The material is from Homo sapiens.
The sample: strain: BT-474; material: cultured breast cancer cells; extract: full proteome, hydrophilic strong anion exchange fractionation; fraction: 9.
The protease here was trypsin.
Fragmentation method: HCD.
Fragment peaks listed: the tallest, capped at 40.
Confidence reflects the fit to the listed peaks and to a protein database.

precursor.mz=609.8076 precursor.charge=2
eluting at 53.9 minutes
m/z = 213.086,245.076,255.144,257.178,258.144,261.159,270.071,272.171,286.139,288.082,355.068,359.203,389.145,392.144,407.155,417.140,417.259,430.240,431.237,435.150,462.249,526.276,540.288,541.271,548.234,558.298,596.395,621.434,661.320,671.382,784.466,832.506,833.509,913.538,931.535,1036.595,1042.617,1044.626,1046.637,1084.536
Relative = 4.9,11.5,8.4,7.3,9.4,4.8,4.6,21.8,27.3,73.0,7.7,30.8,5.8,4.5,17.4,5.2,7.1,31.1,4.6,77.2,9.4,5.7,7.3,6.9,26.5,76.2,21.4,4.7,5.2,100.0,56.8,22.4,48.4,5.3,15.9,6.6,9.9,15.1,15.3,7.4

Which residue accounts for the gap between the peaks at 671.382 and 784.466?
A residue mass of 113.084, that of leucine or isoleucine (L/I), matches the observed gap of 113.084.

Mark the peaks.
y2-NH3+: 255.144
internal FL: 261.159
b2-H2O+: 270.071
y2+: 272.171
b2+: 288.082
y3+: 359.203
a3+: 407.155
b3-H2O+: 417.140
y4+: 430.240
b3+: 435.150
y5-H2O+: 540.288
y5-NH3+: 541.271
b4+: 548.234
y5+: 558.298
b5+: 661.320
y6+: 671.382
y7+: 784.466
y8+: 931.535

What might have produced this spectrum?
[Carbamyl]-DEFLIQASPR, probability 99%